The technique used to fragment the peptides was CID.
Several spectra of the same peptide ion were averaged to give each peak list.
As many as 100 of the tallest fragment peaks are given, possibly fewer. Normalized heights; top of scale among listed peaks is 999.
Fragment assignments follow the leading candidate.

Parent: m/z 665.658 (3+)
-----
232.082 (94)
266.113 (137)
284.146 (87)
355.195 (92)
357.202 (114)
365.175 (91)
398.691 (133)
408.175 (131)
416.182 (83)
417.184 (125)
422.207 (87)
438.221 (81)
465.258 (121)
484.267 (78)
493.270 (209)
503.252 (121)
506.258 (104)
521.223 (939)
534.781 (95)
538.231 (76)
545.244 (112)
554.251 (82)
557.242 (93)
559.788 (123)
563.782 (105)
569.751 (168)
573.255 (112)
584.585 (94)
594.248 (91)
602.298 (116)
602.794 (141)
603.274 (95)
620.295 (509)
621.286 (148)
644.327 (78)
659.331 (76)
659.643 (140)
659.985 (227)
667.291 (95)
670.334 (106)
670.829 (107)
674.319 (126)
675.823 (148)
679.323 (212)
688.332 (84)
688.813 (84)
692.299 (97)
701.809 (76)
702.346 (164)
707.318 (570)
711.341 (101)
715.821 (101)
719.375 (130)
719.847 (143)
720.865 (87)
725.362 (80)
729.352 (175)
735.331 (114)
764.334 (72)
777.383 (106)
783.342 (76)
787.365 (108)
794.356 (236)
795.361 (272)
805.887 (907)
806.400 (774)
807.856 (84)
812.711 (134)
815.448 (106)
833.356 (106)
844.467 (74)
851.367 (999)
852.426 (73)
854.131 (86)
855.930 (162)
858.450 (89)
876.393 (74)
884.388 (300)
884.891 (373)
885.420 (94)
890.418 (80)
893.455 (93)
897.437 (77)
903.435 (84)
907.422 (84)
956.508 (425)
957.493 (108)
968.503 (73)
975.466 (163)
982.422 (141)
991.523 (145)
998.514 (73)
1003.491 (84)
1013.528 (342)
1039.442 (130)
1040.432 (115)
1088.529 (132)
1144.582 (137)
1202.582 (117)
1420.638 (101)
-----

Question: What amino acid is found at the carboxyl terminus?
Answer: Arginine, R.

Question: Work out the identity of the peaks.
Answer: 521.22 (y5) | 620.30 (y6) | 707.32 (y7) | 794.36 (y8) | 851.37 (y9) | 982.42 (y10) | 1039.44 (y11) | 569.75 (y12²⁺) | 884.39 (y19²⁺) | 644.33 (b6) | 956.51 (b10) | 1013.53 (b11) | 1144.58 (b12) | 688.33 (b15²⁺) | 795.36 (b17²⁺) | 602.30 (y6-H2O) | 603.27 (y6-NH3) | 833.36 (y9-H2O) | 417.18 (y9-H2O²⁺) | 667.29 (y15-H2O²⁺) | 563.78 (b12-H2O²⁺) | 679.32 (b15-H2O²⁺) | 729.35 (b16-NH3²⁺) | 659.64 (p-H2O³⁺) | 659.99 (p-NH3³⁺) | 573.26 (internal PGFN(deam)GV) | 884.89 (y19²⁺ isotope) | 1040.43 (y11 isotope)

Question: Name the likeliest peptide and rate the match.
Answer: VKPGFN(deam)GVGVGMGSSVN(deam)GSSR
ID confidence: very high, 99%